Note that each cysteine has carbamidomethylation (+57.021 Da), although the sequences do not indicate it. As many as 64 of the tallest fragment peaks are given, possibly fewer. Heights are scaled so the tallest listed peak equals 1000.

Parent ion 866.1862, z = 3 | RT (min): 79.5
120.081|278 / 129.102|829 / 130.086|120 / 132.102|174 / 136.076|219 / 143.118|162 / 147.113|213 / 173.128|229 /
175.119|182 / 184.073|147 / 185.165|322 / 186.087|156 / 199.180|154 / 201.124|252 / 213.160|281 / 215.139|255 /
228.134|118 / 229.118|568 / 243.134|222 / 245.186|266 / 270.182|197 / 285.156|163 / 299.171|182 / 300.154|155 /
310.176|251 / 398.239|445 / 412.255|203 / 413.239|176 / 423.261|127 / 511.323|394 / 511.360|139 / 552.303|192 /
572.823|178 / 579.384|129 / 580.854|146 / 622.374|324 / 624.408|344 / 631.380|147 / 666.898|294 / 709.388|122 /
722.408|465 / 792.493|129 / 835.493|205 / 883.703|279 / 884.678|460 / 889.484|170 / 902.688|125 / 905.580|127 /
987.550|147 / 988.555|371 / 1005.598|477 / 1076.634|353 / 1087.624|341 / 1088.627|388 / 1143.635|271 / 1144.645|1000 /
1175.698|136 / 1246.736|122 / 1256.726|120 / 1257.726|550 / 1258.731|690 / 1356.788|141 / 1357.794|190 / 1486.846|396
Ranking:
1) IVGQIIPAIATTTAAVAGLLGLELYK 0.99
Modified residues: none | Molecular formula: C121H206N28O34 | Calculated mass: 2595.5251 Da | Intensity explained: 41% | Protein match: Ubiquitin-like modifier-activating enzyme 7 (UBA7, P41226) | Precursor neutral mass: 2595.537 Da | Order not fixed by the main ion series: I1-V2, P7-A8, A10-A14, G18-L19, G21-L22
Fragment ions:
120.081|278 "n/a" / 129.102|829 "y(1)-H2O" / 130.086|120 "y(1)-NH3" / 132.102|174 "n/a" / 136.076|219 "immonium Y" / 143.118|162 "n/a" / 147.113|213 "y(1)" / 173.128|229 "n/a" /
175.119|182 "n/a" / 184.073|147 "n/a" / 185.165|322 "a(2)" / 186.087|156 "n/a" / 199.180|154 "n/a" / 201.124|252 "n/a" / 213.160|281 "b(2)" / 215.139|255 "n/a" /
228.134|118 "internal-VAG" / 229.118|568 "n/a" / 243.134|222 "n/a" / 245.186|266 "n/a" / 270.182|197 "b(3)" / 285.156|163 "internal-VGQ" / 299.171|182 "internal-GQI" / 300.154|155 "internal-GLE" /
310.176|251 "y(2)" / 398.239|445 "b(4)" / 412.255|203 "internal-GQII" / 413.239|176 "internal-LGLE" / 423.261|127 "y(3)" / 511.323|394 "b(5)" / 511.360|139 "n/a" / 552.303|192 "y(4)" /
572.823|178 "n/a" / 579.384|129 "n/a" / 580.854|146 "n/a" / 622.374|324 "n/a" / 624.408|344 "b(6)" / 631.380|147 "n/a" / 666.898|294 "n/a" / 709.388|122 "n/a" /
722.408|465 "y(6)" / 792.493|129 "b(8)" / 835.493|205 "y(7)" / 883.703|279 "n/a" / 884.678|460 "n/a" / 889.484|170 "n/a" / 902.688|125 "n/a" / 905.580|127 "b(9)" /
987.550|147 "n/a" / 988.555|371 "n/a" / 1005.598|477 "y(9)" / 1076.634|353 "y(10)" / 1087.624|341 "n/a" / 1088.627|388 "n/a" / 1143.635|271 "n/a" / 1144.645|1000 "n/a" /
1175.698|136 "y(11)" / 1246.736|122 "y(12)" / 1256.726|120 "n/a" / 1257.726|550 "n/a" / 1258.731|690 "n/a" / 1356.788|141 "n/a" / 1357.794|190 "n/a" / 1486.846|396 "n/a"

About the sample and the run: The biological source of the sample is Homo sapiens. The proteins were cleaved with trypsin. The experiment used HCD for fragmentation.